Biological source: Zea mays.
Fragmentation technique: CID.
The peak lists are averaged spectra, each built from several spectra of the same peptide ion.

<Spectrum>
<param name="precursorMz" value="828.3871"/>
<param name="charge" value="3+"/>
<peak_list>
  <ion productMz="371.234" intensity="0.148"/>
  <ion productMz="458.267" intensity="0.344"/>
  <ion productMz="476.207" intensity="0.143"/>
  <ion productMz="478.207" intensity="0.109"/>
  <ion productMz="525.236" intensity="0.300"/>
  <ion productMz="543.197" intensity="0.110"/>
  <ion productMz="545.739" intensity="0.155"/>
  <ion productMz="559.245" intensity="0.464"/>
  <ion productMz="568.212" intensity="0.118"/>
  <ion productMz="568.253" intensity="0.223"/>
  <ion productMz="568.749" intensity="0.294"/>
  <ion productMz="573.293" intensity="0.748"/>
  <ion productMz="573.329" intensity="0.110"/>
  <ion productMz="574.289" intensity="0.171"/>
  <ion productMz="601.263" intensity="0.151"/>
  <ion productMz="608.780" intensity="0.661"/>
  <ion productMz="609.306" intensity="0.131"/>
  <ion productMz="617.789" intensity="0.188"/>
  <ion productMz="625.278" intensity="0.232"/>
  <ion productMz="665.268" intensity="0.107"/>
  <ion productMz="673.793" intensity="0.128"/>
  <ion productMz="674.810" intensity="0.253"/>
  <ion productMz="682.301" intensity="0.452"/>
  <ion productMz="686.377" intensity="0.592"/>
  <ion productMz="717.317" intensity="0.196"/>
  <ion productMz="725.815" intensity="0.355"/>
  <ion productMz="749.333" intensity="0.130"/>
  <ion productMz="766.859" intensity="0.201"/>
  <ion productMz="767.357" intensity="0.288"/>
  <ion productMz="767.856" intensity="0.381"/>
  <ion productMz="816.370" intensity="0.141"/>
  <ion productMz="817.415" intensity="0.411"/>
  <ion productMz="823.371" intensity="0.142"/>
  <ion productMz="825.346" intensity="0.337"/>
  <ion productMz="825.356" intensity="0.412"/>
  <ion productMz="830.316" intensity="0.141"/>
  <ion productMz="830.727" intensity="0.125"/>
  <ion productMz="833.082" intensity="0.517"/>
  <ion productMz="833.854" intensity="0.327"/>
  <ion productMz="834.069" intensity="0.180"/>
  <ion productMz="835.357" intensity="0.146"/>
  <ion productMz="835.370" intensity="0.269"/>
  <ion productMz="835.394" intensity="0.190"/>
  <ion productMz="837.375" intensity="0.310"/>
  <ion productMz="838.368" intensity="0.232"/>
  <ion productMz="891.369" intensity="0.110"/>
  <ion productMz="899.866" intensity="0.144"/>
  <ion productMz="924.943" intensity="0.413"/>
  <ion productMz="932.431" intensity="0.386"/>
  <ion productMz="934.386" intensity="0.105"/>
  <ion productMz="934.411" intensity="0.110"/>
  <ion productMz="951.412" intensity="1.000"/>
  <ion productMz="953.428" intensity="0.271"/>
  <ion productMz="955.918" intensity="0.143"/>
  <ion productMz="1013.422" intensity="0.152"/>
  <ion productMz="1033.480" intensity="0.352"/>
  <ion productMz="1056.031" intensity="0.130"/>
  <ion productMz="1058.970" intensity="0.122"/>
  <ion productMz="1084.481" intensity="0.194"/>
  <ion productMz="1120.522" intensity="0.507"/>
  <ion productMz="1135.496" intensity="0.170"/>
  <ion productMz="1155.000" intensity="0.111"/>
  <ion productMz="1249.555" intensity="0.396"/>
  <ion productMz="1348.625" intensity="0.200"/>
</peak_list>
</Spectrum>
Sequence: NAVTHN(+0.98)GAANPSVESTDMIDSPVR
How sure: 0.90
Alternative assignments: N(+0.98)AVTHNGAANPSVESTDMIDSPVR 0.10
Mods: deamidation on N6; Molecular formula: C101H163N31O40S; Calculated monoisotopic mass: 2482.1394 Da; Share of listed intensity explained: 70%; Bonds covered: 13 of 23; Stretches of unproven order: N1-A9, P11-S12, P22-V23
Fragment annotation (best match):
y3: 371.234
y4: 458.267
b10++: 476.207
b12-H2O++: 559.245
b12++: 568.253
b12++ isotope: 568.749
y5: 573.293
y5 isotope: 574.289
b13-H2O++: 608.780
b13++: 617.789
y11++: 625.278
b14-NH3++: 673.793
y12++: 674.810
b14++: 682.301
y6: 686.377
b15-NH3++: 717.317
b15++: 725.815
y14++: 766.859
b16-H2O++: 767.357
b16-H2O++ isotope: 767.856
y7: 817.415
b17-NH3++: 825.356
b17++: 833.854
b9: 837.375
b9 isotope: 838.368
y8: 932.431
b10-NH3: 934.411
b10: 951.412
b19++: 955.918
b20++: 1013.422
y9: 1033.480
y10: 1120.522
b12: 1135.496
b23++: 1155.000
y11: 1249.555
y12: 1348.625